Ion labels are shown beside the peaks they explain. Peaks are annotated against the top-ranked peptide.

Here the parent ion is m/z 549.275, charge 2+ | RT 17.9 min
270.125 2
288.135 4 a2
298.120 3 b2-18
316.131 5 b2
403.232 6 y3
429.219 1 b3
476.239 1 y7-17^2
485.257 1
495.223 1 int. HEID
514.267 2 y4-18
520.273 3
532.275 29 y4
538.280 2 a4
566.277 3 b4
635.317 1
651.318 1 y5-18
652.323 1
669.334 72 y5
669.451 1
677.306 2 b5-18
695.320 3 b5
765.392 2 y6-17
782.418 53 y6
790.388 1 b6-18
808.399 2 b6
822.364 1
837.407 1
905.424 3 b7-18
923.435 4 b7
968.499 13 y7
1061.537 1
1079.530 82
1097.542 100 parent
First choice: Q(+0.98)WLHEIDR [0.99]
PTMs: deamidation on Q1
Chemical formula: C49H72N14O15
Theoretical neutral mass: 1096.5302 Da
Intensity explained: 77%
Bonds covered: 7 of 7
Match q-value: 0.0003
Order not shown by the fragments: none

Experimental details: Sample source (organism): Phytophthora nicotianae. Conditions of this sample: material: zoospore flagella membrane fraction; time: zoospore stage; medium: V8 liquid medium, then 2% water agar for 7 days, zoospores released in water; extract: membrane-enriched (Mem-PER), SDS-PAGE gel band in-gel tryptic digest. Protease used: trypsin. These spectra were measured on timsTOF Pro.